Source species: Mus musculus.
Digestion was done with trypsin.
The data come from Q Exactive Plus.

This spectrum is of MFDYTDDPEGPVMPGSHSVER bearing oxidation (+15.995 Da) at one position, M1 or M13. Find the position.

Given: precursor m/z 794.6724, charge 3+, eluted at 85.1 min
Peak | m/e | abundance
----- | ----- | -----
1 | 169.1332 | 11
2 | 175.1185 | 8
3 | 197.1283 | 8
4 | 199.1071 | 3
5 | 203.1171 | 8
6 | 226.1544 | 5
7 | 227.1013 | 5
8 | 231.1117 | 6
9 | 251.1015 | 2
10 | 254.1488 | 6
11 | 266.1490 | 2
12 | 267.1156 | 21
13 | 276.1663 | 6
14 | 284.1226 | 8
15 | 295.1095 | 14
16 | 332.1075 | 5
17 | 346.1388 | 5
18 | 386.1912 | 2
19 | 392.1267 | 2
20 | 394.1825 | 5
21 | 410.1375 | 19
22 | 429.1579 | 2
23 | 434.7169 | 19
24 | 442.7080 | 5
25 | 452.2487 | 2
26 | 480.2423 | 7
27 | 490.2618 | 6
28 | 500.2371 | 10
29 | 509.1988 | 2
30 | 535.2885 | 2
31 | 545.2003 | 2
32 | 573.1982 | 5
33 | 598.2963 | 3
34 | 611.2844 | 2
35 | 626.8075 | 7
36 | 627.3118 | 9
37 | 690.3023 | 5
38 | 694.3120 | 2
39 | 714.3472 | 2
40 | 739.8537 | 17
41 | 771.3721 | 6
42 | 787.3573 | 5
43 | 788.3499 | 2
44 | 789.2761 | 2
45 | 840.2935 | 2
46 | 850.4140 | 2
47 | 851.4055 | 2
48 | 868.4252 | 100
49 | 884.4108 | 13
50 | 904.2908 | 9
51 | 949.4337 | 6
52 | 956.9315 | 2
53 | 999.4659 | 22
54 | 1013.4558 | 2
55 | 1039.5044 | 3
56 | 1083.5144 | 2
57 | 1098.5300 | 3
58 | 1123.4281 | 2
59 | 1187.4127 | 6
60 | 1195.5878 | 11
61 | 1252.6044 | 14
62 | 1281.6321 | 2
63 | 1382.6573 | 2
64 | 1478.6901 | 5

The modification must be on M1, not on M13, to fit b3 at 410.1375, y14²⁺ at 739.8537 and y9 at 999.4659. The peptide is M[Oxidation]FDYTDDPEGPVMPGSHSVER; the site is M1.

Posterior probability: 99%
Fragment annotation: internal-PV-CO at 169.1332 | y1 at 175.1185 | internal-PV at 197.1283 | internal-PE-CO at 199.1071 | internal-PE at 227.1013 | b2-CH4SO at 231.1117 | internal-GPV at 254.1488 | a2 at 267.1156 | internal-PEG at 284.1226 | b2 at 295.1095 | internal-TDD at 332.1075 | b3-CH4SO at 346.1388 | y7²⁺ at 386.1912 | b3-H2O at 392.1267 | b3 at 410.1375 | internal-TDDP at 429.1579 | y8²⁺ at 434.7169 | internal-PEGPV at 480.2423 | y4 at 490.2618 | y9²⁺ at 500.2371 | b4-CH4SO at 509.1988 | b4 at 573.1982 | y11²⁺ at 598.2963 | internal-PEGPVM at 611.2844 | y12²⁺ at 626.8075 | y5 at 627.3118 | y6 at 714.3472 | y14²⁺ at 739.8537 | y7 at 771.3721 | b6 at 789.2761 | y8-H2O at 850.4140 | y8-NH3 at 851.4055 | y8 at 868.4252 | b7 at 904.2908 | y9 at 999.4659 | y10 at 1098.5300 | b10 at 1187.4127 | y11 at 1195.5878 | y12 at 1252.6044 | y14 at 1478.6901
Probable co-eluting peptide: RVPEVEEEALEDEEKDPVAQPPPSDDTR (4+), giving y2 at 276.1663 | y6 at 690.3023 | y7 at 787.3573 | y8 at 884.4108 | b9 at 1039.5044 | b11 at 1281.6321